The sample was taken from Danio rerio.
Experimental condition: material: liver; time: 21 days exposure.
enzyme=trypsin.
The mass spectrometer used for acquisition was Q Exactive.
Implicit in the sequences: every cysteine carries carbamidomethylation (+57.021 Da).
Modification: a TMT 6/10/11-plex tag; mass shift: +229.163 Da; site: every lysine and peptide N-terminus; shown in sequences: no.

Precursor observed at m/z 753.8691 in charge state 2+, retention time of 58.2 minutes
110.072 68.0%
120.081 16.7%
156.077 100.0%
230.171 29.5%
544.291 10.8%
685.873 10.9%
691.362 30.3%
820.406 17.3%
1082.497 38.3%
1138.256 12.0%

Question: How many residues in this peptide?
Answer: Residues: 11.

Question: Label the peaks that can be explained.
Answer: y1 156.077, b3 544.291, b4 691.362, b5 820.406, b7 1082.497, immonium H 110.072, immonium F 120.081, tag ion 230.171

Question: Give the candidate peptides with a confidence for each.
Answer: EQGFEFDVGIH
Reliability: near certain

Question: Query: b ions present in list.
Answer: b3, b4, b5 and b7.

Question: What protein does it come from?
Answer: All-trans-retinol 13,14-reductase (retsat, Q5BLE8), residues 106 to 116 (shared; other genes: 1).

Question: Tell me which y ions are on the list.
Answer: y1.